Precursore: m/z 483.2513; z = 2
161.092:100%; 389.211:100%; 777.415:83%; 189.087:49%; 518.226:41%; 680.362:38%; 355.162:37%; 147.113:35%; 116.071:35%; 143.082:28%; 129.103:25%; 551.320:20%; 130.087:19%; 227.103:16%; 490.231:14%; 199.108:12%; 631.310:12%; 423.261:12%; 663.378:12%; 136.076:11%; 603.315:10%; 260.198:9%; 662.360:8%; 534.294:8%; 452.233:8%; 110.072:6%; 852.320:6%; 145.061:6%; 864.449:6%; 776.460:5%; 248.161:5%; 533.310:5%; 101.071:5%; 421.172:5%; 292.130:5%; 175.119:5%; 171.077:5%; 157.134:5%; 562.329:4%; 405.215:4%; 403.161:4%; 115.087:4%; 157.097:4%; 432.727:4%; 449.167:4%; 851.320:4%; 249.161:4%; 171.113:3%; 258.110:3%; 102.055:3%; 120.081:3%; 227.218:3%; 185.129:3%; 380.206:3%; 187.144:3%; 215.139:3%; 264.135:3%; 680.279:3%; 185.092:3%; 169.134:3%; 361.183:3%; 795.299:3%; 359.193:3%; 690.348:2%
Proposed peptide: TSPEQYIK, 99%
Share of listed intensity explained: 77%
Cleavages seen: 7 of 7
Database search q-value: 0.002
Protein match: Eukaryotic translation initiation factor 4E family member 1c isoform X1 (eif4e1c, A0AC58H109)
Protein positions: 42-49
Neutral mass: 964.488 Da
Peak labels: 101.071 -> imm. Q, 102.055 -> imm. E, 129.103 -> y1-H2O, 130.087 -> y1-NH3, 136.076 -> imm. Y, 147.113 -> y1, 157.097 -> int(SP-CO), 161.092 -> a2, 171.077 -> b2-H2O, 185.092 -> int(SP), 189.087 -> b2, 199.108 -> int(PE-CO), 227.103 -> int(PE), 258.110 -> int(EQ), 260.198 -> y2, 264.135 -> int(QY-CO), 292.130 -> int(QY), 355.162 -> int(PEQ), 380.206 -> y6-H2O^2, 389.211 -> y6^2, 403.161 -> int(EQY-H2O), 405.215 -> int(QYI), 421.172 -> int(EQY), 423.261 -> y3, 432.727 -> y7^2, 518.226 -> int(PEQY), 533.310 -> y4-H2O, 534.294 -> y4-NH3, 551.320 -> y4, 631.310 -> int(PEQYI), 680.362 -> y5, 777.415 -> y6, 864.449 -> y7

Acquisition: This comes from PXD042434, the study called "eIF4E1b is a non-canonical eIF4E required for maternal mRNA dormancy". The sample was sourced from Danio rerio. Protein cleavage by trypsin. The technique used to fragment the peptides was HCD.